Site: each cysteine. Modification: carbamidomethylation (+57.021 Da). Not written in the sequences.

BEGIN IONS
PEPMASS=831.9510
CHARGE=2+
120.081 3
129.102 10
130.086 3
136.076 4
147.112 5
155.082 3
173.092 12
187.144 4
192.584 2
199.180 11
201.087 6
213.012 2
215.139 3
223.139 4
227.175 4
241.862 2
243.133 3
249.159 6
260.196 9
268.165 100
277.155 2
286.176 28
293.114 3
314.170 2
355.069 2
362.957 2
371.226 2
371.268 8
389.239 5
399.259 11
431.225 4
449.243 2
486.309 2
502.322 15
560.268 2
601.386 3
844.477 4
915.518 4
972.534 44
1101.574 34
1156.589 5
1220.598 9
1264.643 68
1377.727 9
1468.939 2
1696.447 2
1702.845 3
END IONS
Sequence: ATIIYEGANEVLELK [almost certain, 99%]
Formula: C75H123N17O25
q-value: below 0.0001
From protein: Putative acyl-CoA dehydrogenase (NVIE_002060, A0A060HCA3)
Precursor neutral mass: 1661.887 Da
Annotated peaks: y1 147.112, y2 260.196, y3 389.239, y4 502.322, y5 601.386, y7 844.477, y8 915.518, y9 972.534, y10 1101.574, y11 1264.643, y12 1377.727, b2 173.092, b3 286.176, b4 399.259, y1-H2O 129.102, y1-NH3 130.086, y3-H2O 371.226, b2-H2O 155.082, b3-H2O 268.165, a4 371.268, int(TI-CO) 187.144, int(II-CO) 199.180, int(TI) 215.139, int(II) 227.175, int(LE) 243.133, int(IY-CO) 249.159, int(IY) 277.155, int(YE) 293.114, Imm-Y 136.076

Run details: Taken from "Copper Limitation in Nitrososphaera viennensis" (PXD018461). The sample derives from Nitrososphaera viennensis EN76. Conditions of this sample: strain: EN76; material: cells; treatment: copper limitation (TETA chelator); time: 13 days; extract: TRIzol protein extract. Proteolytic enzyme: trypsin. Data acquired on Q Exactive Plus. Note that fragments of known charge are reported as if singly charged.